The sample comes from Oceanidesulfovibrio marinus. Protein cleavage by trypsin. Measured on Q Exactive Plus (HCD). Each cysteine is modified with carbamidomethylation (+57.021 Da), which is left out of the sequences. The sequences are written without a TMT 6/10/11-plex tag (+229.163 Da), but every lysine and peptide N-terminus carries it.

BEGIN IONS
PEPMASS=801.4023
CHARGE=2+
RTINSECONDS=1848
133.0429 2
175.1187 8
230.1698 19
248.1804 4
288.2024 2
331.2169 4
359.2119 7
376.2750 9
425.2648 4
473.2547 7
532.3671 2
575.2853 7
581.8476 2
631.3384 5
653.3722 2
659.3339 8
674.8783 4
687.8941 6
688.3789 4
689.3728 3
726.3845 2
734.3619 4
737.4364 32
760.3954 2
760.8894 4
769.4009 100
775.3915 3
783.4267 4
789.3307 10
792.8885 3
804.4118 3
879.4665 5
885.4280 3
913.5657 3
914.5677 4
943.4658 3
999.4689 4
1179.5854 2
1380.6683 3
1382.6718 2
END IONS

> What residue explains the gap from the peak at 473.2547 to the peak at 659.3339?
The gap comes to 186.0792. The residue that fits is tryptophan (W), residue mass 186.0793.

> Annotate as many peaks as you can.
p-CH4SO(2+) = 769.4009, intact tag = 230.1698, y1 = 175.1187, b3 = 659.3339, b1 = 359.2119, b2 = 473.2547, a3 = 631.3384, y8-CH4SO = 879.4665, b6 = 999.4689, a1 = 331.2169, b5 = 885.4280, y8 = 943.4658, p-NH3(2+) = 792.8885, y10-CH4SO = 1179.5854, y6-CH4SO = 653.3722, y2 = 288.2024

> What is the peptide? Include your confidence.
1. ENWPENPAM[Oxidation]LR, 99%